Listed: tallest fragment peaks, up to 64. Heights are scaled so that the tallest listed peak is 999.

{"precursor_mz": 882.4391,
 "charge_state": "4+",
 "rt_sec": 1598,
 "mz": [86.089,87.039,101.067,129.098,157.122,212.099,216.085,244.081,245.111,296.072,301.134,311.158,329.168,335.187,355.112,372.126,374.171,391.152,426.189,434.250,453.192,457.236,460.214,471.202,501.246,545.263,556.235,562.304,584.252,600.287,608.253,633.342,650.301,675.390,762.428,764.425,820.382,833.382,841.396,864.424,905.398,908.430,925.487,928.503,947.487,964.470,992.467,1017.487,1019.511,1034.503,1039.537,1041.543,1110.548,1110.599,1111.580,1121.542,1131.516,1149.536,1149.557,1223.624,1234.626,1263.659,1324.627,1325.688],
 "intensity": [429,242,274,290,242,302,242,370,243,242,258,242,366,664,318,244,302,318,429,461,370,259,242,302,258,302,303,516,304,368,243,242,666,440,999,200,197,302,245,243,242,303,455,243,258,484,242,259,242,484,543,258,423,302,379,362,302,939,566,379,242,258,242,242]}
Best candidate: GVENIHNSINALQQDVQDNLTIANYSLQVSTK [high]
Modifications: none | Molecular formula: C150H244N44O54 | Calculated monoisotopic mass: 3525.7700 Da | Protein match: Methyl-accepting chemotaxis protein (ECC12_03275, A0A438PVM2) | Protein's organism: Helicobacter pylori | Order not fixed by the main ion series: G1-I9, N10-A11, L12-D15, V16-T21, S30-K32
Labelled peaks: 335.187 y_3, 434.250 y_4, 562.304 y_5, 675.390 y_6, 762.428 y_7, 925.487 y_8, 1039.537 y_9, 1110.548 y_10, 1223.624 y_11, 947.487 y_17^2, 964.470 b_9, 1149.557 b_11, 374.171 b_7-NH3^2, 833.382 b_8-H2O, 129.098 a_2

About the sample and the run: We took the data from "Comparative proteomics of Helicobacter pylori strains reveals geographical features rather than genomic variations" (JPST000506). Recorded for this sample: organism: Helicobacter pylori. Proteolysis: trypsin.